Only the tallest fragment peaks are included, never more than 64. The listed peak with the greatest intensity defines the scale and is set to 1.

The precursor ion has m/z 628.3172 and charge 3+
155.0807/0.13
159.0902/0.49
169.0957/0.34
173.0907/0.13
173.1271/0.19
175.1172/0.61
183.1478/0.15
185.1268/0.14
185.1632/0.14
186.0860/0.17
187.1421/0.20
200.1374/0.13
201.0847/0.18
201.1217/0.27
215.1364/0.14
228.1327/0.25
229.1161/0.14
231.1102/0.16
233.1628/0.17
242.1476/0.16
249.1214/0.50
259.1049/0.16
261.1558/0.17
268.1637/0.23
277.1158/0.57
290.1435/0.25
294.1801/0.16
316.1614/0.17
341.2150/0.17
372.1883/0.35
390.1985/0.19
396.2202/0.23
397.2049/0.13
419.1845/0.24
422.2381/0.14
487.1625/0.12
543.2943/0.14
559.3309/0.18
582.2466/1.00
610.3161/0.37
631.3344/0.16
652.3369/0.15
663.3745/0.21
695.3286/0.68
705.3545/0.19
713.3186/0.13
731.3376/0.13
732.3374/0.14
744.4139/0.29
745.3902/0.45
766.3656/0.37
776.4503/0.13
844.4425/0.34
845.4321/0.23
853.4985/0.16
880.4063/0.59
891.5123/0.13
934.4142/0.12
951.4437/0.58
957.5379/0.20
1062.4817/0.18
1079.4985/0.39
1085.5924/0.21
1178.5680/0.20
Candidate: EFIFPAVQANAIYEDR [high]
PTMs: none; Formula: C87H127N21O26; Calculated mass: 1881.9261 Da; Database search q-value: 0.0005; Observed mass: 1881.930 Da
Assigned peaks: 175.1172 -> y1 | 290.1435 -> y2 | 419.1845 -> y3 | 582.2466 -> y4 | 695.3286 -> y5 | 766.3656 -> y6 | 880.4063 -> y7 | 951.4437 -> y8 | 1079.4985 -> y9 | 1178.5680 -> y10 | 277.1158 -> b2 | 390.1985 -> b3 | 705.3545 -> b6 | 934.4142 -> y8-NH3 | 1062.4817 -> y9-NH3 | 259.1049 -> b2-H2O | 372.1883 -> b3-H2O | 249.1214 -> a2 | 169.0957 -> int. PA | 185.1268 -> int. AI | 186.0860 -> int. AN | 200.1374 -> int. VQ-CO | 228.1327 -> int. VQ | 233.1628 -> int. FI-CO | 261.1558 -> int. FI | 268.1637 -> int. PAV | 316.1614 -> int. FPA | 396.2202 -> int. PAVQ

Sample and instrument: Cleaved with trypsin. These spectra were measured on Orbitrap Fusion Lumos.